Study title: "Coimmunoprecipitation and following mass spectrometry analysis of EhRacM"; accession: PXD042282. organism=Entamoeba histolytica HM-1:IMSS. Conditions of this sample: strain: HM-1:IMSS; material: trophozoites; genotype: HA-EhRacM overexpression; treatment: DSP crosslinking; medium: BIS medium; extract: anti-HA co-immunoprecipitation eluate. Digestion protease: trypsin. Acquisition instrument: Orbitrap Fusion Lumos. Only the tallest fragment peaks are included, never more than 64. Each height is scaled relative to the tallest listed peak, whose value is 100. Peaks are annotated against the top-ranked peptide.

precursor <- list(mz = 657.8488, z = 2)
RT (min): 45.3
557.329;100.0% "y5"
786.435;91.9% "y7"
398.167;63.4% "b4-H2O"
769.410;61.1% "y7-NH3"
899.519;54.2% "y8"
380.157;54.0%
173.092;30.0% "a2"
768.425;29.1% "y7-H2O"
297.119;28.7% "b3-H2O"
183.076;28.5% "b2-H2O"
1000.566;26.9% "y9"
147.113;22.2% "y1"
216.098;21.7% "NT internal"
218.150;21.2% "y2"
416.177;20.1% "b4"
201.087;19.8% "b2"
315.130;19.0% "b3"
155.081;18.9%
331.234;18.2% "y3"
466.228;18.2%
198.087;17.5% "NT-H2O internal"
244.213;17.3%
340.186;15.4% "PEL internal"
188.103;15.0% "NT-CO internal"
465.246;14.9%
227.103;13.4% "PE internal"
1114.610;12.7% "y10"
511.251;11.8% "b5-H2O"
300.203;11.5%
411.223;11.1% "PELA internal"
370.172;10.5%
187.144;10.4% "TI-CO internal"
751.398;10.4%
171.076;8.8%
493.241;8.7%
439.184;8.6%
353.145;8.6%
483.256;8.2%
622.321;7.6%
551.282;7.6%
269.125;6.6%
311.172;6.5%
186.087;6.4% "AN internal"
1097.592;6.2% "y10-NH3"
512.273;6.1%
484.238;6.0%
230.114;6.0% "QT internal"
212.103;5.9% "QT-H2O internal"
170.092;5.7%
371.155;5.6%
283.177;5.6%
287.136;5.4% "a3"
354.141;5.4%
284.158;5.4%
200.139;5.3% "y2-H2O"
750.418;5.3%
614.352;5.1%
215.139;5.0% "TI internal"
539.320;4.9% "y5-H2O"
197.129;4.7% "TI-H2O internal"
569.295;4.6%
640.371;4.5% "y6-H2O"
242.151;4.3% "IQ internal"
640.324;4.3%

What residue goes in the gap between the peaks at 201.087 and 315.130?
Gap 114.043: asparagine (N), residue mass 114.043.

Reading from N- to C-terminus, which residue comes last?
Lysine, symbol K.

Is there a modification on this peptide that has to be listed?
No, there is none to report.

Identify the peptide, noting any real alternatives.
1. EANTIQTPELAK - confident, 99%

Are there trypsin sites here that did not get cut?
No site was missed.